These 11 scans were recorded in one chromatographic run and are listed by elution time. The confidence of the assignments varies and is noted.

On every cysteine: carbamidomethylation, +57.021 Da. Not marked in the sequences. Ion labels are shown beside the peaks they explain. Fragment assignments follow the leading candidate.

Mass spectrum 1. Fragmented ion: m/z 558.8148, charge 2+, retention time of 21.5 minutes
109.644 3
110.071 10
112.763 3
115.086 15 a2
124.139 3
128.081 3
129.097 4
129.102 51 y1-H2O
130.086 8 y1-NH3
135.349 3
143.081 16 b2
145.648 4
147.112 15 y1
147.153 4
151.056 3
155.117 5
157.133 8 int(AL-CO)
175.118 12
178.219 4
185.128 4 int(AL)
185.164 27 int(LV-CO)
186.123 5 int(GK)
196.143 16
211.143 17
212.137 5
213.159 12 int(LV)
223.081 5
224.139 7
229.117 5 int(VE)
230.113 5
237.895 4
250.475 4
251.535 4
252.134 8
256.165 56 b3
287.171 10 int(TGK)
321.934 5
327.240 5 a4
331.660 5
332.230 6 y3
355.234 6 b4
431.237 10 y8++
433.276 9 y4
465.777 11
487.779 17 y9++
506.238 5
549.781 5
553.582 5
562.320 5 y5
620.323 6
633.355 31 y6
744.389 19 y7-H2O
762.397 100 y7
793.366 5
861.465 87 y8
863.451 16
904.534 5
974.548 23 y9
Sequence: AALVEAETGKK
Certainty: 99%
Chemical formula: C48H85N13O17
Intensity explained: 73%
Cleavages seen: 8 of 10
Order not shown by the fragments: G9-K10

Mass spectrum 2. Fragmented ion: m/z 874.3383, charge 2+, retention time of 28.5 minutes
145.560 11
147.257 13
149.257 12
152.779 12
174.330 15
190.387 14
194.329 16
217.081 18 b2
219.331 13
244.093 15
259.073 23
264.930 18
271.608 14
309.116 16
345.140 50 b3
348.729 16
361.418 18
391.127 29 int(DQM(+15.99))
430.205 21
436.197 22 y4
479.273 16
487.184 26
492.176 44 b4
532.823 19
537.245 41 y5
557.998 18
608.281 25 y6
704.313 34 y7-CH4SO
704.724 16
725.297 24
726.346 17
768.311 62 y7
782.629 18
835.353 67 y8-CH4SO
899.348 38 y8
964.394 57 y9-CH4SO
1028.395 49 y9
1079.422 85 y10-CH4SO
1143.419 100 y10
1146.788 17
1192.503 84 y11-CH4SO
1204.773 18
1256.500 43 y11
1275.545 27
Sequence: TDQM(+15.99)LDEMCATM(+15.99)GGR
Certainty: 99%
Chemical formula: C65H110N20O28S4
Intensity explained: 65%
Cleavages seen: 10 of 14
Order not shown by the fragments: T1-D2, M12-R15

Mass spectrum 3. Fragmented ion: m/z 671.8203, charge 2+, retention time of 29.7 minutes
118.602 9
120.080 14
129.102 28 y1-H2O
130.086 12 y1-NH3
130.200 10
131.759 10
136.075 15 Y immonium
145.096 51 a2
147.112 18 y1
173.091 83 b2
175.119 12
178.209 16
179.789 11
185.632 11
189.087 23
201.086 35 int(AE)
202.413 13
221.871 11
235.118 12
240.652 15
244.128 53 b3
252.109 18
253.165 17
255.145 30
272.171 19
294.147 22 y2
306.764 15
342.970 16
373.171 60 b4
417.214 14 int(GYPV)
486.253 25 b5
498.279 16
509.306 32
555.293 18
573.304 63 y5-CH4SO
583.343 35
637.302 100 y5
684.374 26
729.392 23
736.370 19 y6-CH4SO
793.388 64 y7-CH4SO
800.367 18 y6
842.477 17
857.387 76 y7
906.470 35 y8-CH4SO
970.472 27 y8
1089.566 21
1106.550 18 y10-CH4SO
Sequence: TAAEIGYPVM(+15.99)M(+15.99)K
Certainty: 99%
Chemical formula: C58H95N13O19S2
Intensity explained: 64%
Cleavages seen: 8 of 11
Order not shown by the fragments: T1-A2, P8-M10

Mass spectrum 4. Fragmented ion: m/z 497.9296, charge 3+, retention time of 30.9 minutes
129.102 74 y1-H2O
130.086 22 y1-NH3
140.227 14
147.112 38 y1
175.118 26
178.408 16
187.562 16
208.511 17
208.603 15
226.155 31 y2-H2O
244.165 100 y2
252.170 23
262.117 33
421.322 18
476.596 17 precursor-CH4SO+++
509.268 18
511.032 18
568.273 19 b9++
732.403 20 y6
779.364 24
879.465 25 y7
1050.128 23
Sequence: M(+15.99)KLSHFNFNLPK
Certainty: 90%
Chemical formula: C69H106N18O17S
Intensity explained: 57%
Cleavages seen: 5 of 11
Order not shown by the fragments: M1-H5, N7-N9

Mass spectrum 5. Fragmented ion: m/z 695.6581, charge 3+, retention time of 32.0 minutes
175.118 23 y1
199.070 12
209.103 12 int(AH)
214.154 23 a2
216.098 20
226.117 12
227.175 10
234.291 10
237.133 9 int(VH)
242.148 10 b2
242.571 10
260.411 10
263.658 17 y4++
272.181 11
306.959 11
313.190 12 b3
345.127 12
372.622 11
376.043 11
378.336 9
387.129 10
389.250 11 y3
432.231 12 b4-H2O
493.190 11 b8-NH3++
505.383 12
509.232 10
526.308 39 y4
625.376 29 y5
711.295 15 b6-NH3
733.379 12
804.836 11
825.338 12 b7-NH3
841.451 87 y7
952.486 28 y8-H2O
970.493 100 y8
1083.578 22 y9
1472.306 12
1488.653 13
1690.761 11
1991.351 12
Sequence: QLAHM(+15.99)MNCLESEVHTLR
Certainty: 55%
Next best: QLAHMM(+15.99)NCLESEVHTLR - 40%
The doubt is over which residue is modified.

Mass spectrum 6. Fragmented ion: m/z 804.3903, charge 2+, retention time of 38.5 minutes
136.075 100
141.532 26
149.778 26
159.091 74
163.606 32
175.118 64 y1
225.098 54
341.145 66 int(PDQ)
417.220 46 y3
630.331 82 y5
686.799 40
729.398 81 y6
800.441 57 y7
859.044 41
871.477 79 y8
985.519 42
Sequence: (-17.03)-QGIDPDQAAVNVQNR
Certainty: 90%
Chemical formula: C66H106N22O25
Intensity explained: 52%
Cleavages seen: 6 of 14
Order not shown by the fragments: Q1-Q7, N11-V12, Q13-N14

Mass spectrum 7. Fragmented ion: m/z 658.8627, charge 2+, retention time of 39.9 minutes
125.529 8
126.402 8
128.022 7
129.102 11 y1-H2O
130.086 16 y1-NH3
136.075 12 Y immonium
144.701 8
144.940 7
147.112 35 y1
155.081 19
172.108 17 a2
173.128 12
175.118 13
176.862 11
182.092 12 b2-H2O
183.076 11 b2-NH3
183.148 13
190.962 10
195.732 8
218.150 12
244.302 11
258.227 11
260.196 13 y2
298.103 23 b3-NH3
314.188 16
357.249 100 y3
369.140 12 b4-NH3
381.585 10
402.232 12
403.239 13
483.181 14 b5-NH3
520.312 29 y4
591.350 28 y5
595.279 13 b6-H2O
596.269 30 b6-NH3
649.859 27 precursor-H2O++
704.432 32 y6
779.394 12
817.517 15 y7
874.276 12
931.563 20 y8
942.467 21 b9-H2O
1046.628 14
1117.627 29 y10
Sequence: QADANLLAYPLK
Certainty: 99%
Chemical formula: C60H97N15O18
Intensity explained: 68%
Cleavages seen: 9 of 11
Order not shown by the fragments: Q1-A2, D3-A4

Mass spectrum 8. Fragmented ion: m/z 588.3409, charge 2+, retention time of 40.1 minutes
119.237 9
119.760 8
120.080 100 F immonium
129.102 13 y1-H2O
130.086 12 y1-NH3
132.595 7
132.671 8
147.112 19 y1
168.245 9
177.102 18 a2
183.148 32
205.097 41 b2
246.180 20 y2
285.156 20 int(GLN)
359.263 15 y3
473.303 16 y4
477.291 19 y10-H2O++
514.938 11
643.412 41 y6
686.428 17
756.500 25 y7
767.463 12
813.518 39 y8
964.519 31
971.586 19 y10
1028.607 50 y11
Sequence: FGGTGLGLNIVK
Certainty: 99%
Chemical formula: C54H90N14O15
Intensity explained: 76%
Cleavages seen: 9 of 11
Order not shown by the fragments: G3-T4, G7-L8

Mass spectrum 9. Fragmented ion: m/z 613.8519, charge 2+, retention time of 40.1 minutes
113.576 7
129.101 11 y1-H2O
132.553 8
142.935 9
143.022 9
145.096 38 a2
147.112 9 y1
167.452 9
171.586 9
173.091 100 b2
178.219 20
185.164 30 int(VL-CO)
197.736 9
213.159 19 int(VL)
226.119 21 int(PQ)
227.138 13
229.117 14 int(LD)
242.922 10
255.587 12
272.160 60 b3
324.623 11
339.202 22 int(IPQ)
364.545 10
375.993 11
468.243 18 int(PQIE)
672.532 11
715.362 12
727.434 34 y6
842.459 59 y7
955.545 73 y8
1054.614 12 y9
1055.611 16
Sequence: TAVLDIPQIEK
Certainty: 99%
Chemical formula: C55H95N13O18
Intensity explained: 74%
Cleavages seen: 5 of 10
Order not shown by the fragments: T1-A2, I6-E10

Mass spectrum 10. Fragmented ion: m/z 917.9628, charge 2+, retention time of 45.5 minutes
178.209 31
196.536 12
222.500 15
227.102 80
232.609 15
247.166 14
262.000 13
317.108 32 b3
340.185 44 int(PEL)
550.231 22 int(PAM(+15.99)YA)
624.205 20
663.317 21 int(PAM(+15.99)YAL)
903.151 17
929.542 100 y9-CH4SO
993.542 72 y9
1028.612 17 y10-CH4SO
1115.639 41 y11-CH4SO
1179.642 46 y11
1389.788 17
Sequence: SNDPELSVPAM(+15.99)YALALK
Certainty: 60%

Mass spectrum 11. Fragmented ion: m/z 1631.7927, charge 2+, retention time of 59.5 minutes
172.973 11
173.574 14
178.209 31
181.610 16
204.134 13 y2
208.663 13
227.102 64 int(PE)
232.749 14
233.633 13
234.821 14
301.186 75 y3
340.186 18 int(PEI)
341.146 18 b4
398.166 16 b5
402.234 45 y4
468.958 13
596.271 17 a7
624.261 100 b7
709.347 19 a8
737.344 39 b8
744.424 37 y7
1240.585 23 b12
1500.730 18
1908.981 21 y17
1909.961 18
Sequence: (-17.03)-QATGGPEIFENINPNVVNVYESYTLQTPGK
Certainty: 90%
Chemical formula: C146H220N36O49
Intensity explained: 74%
Cleavages seen: 10 of 29
Order not shown by the fragments: Q1-G4, P6-E7, F9-I12, P14-Y23, T24-Q26, G29-K30

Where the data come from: The sample was prepared from Flavobacterium johnsoniae UW101. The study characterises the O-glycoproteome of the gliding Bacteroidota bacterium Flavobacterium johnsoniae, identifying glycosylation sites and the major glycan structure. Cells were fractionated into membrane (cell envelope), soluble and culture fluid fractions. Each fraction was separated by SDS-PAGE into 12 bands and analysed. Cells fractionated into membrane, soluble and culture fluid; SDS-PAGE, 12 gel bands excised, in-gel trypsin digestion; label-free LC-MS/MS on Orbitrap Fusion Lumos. Recorded for this sample: strain: UW101; extract: SDS-PAGE gel bands, trypsin digest. The proteins underwent trypsin digestion. Measured on Orbitrap Fusion Lumos.